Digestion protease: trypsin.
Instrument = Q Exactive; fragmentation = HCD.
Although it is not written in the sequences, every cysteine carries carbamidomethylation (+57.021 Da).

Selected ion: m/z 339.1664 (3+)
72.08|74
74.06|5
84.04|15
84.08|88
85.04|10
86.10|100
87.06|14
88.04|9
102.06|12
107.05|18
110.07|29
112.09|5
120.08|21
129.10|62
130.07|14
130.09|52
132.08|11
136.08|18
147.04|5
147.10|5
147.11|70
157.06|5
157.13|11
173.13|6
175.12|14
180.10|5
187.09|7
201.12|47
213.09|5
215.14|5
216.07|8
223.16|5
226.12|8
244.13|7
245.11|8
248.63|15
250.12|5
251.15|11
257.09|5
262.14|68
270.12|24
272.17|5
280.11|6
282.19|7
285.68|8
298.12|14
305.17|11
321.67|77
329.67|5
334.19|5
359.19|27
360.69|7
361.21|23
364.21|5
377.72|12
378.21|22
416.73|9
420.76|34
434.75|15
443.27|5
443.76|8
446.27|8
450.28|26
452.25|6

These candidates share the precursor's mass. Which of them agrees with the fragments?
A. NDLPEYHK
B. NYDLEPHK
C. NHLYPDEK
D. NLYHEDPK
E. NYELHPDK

E. b and y ions matched to peaks: 2 for A, 2 for B, 2 for C, 4 for D and 7 for E.

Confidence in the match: secure
Matched peaks:
* 74.06 = y(1)^2+
* 84.04 = immonium E-H2O
* 84.08 = immonium K-NH3
* 86.10 = immonium L/I
* 87.06 = a(1)
* 88.04 = immonium D
* 102.06 = immonium E
* 110.07 = immonium H
* 129.10 = y(1)-H2O
* 130.09 = y(1)-NH3
* 136.08 = immonium Y
* 147.11 = y(1)
* 180.10 = y(3)^2+
* 244.13 = y(2)-H2O
* 245.11 = y(2)-NH3
* 248.63 = y(4)^2+
* 250.12 = a(2)
* 262.14 = y(2)
* 305.17 = y(5)^2+
* 359.19 = y(3)
* 360.69 = y(6)-H2O^2+